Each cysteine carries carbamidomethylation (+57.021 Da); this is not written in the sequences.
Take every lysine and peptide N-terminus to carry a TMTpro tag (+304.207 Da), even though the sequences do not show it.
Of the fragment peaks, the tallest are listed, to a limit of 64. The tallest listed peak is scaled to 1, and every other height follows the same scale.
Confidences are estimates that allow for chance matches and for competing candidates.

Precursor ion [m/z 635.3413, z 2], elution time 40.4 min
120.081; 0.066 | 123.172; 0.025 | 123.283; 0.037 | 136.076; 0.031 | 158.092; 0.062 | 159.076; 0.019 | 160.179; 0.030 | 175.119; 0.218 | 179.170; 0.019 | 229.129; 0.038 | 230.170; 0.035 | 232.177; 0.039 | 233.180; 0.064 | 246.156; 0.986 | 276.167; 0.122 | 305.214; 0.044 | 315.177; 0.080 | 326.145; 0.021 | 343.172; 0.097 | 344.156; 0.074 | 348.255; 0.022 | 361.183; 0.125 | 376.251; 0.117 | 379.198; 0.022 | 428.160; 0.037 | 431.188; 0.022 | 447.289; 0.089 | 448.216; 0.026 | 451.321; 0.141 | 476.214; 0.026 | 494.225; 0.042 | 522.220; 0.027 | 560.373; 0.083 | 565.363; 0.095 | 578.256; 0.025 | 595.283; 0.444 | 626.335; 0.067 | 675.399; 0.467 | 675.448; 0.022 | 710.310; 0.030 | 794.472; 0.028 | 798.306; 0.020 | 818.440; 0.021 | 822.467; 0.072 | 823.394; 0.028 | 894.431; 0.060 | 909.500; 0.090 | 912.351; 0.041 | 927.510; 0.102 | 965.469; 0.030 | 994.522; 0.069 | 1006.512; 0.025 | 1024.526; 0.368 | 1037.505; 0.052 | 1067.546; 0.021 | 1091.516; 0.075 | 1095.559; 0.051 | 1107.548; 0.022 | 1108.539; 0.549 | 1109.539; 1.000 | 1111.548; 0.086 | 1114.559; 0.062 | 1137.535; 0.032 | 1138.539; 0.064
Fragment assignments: y1 175.119, y2 246.156, y3 361.183, y4 448.216, y5 595.283, y6 710.310, y7 823.394, y8 894.431, b1 376.251, b2 447.289, b3 560.373, b4 675.399, b5 822.467, b6 909.500, b7 1024.526, b8 1095.559, y1-NH3 158.092, y2-NH3 229.129, y3-H2O 343.172, y3-NH3 344.156, y4-NH3 431.188, y5-NH3 578.256, b7-H2O 1006.512, a1 348.255, a5 794.472, precursor-H2O++ 626.335, F immonium 120.081, tag ion 305.214
Suggested sequence: AALDFSDAR (confidence 0.99)
Explained intensity: 55%; Cleavages seen: 8 of 8; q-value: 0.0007; Neutral mass: 1268.668 Da; Order taken from the database: none

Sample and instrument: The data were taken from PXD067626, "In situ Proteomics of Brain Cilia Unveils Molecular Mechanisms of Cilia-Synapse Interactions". The sample under study is from Mus musculus. Sample details: extract: streptavidin-enriched biotinylated proteins; fraction: fraction 4. Enzymatic digestion was performed using trypsin. For these spectra the fragmentation method was HCD.